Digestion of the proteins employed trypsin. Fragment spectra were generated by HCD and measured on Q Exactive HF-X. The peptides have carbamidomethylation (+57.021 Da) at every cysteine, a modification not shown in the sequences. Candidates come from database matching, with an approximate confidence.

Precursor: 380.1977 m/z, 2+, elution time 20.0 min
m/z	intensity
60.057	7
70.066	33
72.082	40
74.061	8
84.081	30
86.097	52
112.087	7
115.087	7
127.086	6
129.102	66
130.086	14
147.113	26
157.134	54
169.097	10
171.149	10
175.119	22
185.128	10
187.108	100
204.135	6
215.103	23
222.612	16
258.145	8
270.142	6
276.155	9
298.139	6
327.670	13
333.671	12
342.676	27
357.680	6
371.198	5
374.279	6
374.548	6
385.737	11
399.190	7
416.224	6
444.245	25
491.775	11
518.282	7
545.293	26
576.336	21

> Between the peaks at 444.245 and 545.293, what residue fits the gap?
The gap is 101.048, which matches threonine (T), residue mass 101.048.

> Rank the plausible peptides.
DVTPAEK, 0.98

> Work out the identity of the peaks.
70.066 -> P immonium | 72.082 -> V immonium | 74.061 -> T immonium | 84.081 -> K-NH3 immonium | 129.102 -> y1-H2O | 130.086 -> y1-NH3 | 147.113 -> y1 | 169.097 -> int PA | 187.108 -> a2 | 215.103 -> b2 | 258.145 -> y2-H2O | 276.155 -> y2 | 298.139 -> b3-H2O | 399.190 -> int TPAE | 444.245 -> y4 | 545.293 -> y5

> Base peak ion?
That's a2 at m/z 187.108, in other words the first 2 residues (DV), charge 1+, minus CO.

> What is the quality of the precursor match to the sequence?
The expected m/z is 380.1978, making the error -0.2 ppm.

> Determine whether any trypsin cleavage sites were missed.
Zero.